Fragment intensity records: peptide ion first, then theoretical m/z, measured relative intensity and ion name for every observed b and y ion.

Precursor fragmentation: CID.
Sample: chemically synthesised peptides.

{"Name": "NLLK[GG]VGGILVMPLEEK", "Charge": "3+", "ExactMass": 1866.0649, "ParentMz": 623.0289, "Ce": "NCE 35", "msms": [[203.10, 10, "y3++"], [228.13, 130, "b2+"], [259.64, 10, "y4++"], [276.16, 20, "y2+"], [308.17, 40, "y5++"], [341.22, 190, "b3+"], [341.72, 90, "b5++"], [373.69, 70, "y6++"], [398.74, 80, "b7++"], [405.20, 40, "y3+"], [423.23, 110, "y7++"], [455.28, 140, "b8++"], [479.77, 250, "y8++"], [511.82, 420, "b9++"], [518.28, 210, "y4+"], [536.31, 40, "y9++"], [561.36, 430, "b10++"], [583.36, 130, "b4+"], [593.33, 60, "y11++"], [615.33, 520, "y5+"], [642.87, 70, "y12++"], [675.40, 30, "b12++"], [682.42, 290, "b5+"], [731.94, 30, "b13++"], [739.45, 220, "b6+"], [746.38, 740, "y6+"], [763.93, 340, "y13++"], [796.47, 170, "b7+"], [820.48, 1000, "y14++"], [845.44, 720, "y7+"], [860.99, 50, "b15++"], [877.02, 30, "y15++"], [909.55, 160, "b8+"], [958.53, 110, "y8+"], [1022.64, 70, "b9+"], [1121.70, 20, "b10+"]]}

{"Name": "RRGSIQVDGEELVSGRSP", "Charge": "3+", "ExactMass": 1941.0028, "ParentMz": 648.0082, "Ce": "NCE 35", "msms": [[285.68, 10, "b5++"], [313.21, 10, "b2+"], [349.71, 30, "b6++"], [399.24, 30, "b7++"], [416.23, 40, "y4+"], [456.75, 1000, "b8++"], [457.26, 430, "b4+"], [485.26, 20, "b9++"], [503.26, 110, "y5+"], [549.79, 130, "b10++"], [570.35, 30, "b5+"], [573.28, 30, "y11++"], [602.33, 110, "y6+"], [614.31, 190, "b11++"], [622.81, 10, "y12++"], [670.85, 60, "b12++"], [698.41, 10, "b6+"], [715.41, 100, "y7+"], [720.38, 90, "b13++"], [763.90, 30, "b14++"], [792.41, 20, "b15++"], [844.45, 80, "y8+"], [870.46, 10, "b16++"], [893.46, 20, "y17++"], [912.50, 10, "b8+"], [913.98, 30, "b17++"], [973.49, 10, "y9+"], [1030.52, 440, "y10+"], [1145.54, 20, "y11+"]]}

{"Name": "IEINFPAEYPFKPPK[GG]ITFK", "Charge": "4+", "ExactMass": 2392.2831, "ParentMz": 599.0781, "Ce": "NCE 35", "msms": [[243.13, 80, "b2+"], [294.18, 20, "y2+"], [315.52, 20, "y7+++"], [356.22, 30, "b3+"], [358.22, 80, "y8+++"], [375.73, 20, "y5++"], [395.23, 10, "y3+"], [407.24, 30, "y9+++"], [424.26, 10, "y6++"], [439.60, 570, "y10+++"], [470.26, 150, "b4+"], [472.78, 40, "y7++"], [493.95, 340, "y11+++"], [508.31, 20, "y4+"], [536.83, 60, "y8++"], [560.64, 30, "y13+++"], [592.99, 10, "y14+++"], [610.36, 70, "y9++"], [617.33, 180, "b5+"], [629.33, 20, "b15+++"], [642.02, 60, "y15+++"], [658.89, 1000, "y10++"], [680.03, 20, "y16+++"], [700.71, 10, "b17+++"], [714.38, 40, "b6+"], [717.73, 200, "y17+++"], [725.37, 50, "b12++"], [740.42, 390, "y11++"], [749.73, 30, "b18+++"], [750.45, 20, "y5+"], [760.74, 50, "y18+++"], [773.90, 30, "b13++"], [785.42, 80, "b7+"], [804.94, 190, "y12++"], [822.43, 30, "b14++"], [840.46, 100, "y13++"], [847.50, 10, "y6+"], [888.99, 100, "y14++"], [914.46, 280, "b8+"], [944.56, 20, "y7+"], [962.52, 30, "y15++"], [1050.56, 10, "b17++"], [1077.53, 40, "b9+"]]}

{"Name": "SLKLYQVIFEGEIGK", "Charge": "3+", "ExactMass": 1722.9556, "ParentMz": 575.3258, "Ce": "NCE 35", "msms": [[204.13, 40, "y2+"], [317.22, 30, "y3+"], [329.22, 120, "b3+"], [367.22, 80, "b6++"], [390.20, 270, "y7++"], [416.75, 400, "b7++"], [442.30, 20, "b4+"], [446.26, 20, "y4+"], [446.74, 310, "y8++"], [473.29, 510, "b8++"], [496.28, 40, "y9++"], [503.28, 360, "y5+"], [546.83, 150, "b9++"], [560.31, 20, "y10++"], [605.37, 30, "b5+"], [611.35, 340, "b10++"], [632.33, 280, "y6+"], [639.86, 40, "b11++"], [704.38, 90, "b12++"], [733.42, 110, "b6+"], [760.92, 220, "b13++"], [762.43, 50, "y13++"], [779.39, 1000, "y7+"], [789.43, 70, "b14++"], [832.49, 520, "b7+"], [892.48, 180, "y8+"], [945.58, 150, "b8+"], [991.55, 40, "y9+"]]}

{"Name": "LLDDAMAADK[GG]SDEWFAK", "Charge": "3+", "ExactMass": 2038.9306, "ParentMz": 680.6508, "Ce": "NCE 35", "msms": [[227.18, 30, "b2+"], [365.22, 10, "y3+"], [528.27, 10, "b5+"], [551.30, 10, "y4+"], [562.77, 30, "y8++"], [620.29, 20, "y9++"], [655.80, 40, "y10++"], [659.31, 20, "b6+"], [691.32, 20, "y11++"], [756.84, 40, "y12++"], [792.36, 50, "y13++"], [795.37, 20, "y6+"], [849.88, 80, "y14++"], [882.40, 40, "y7+"], [907.39, 1000, "y15++"], [963.93, 110, "y16++"]]}

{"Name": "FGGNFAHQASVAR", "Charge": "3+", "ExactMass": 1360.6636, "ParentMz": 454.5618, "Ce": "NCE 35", "msms": [[175.12, 46, "y1+"], [205.10, 138, "b2+"], [246.16, 46, "y2+"], [262.12, 231, "b3+"], [316.18, 31, "y6++"], [345.22, 62, "y3+"], [366.17, 62, "b7++"], [376.16, 77, "b4+"], [384.71, 138, "y7++"], [420.23, 231, "y8++"], [430.20, 46, "b8++"], [432.26, 138, "y4+"], [465.71, 31, "b9++"], [493.76, 123, "y9++"], [503.29, 92, "y5+"], [509.23, 31, "b10++"], [523.23, 46, "b5+"], [558.76, 46, "b11++"], [579.29, 769, "y11++"], [594.27, 31, "b6+"], [607.80, 1000, "y12++"], [631.35, 92, "y6+"], [731.33, 15, "b7+"], [768.41, 31, "y7+"]]}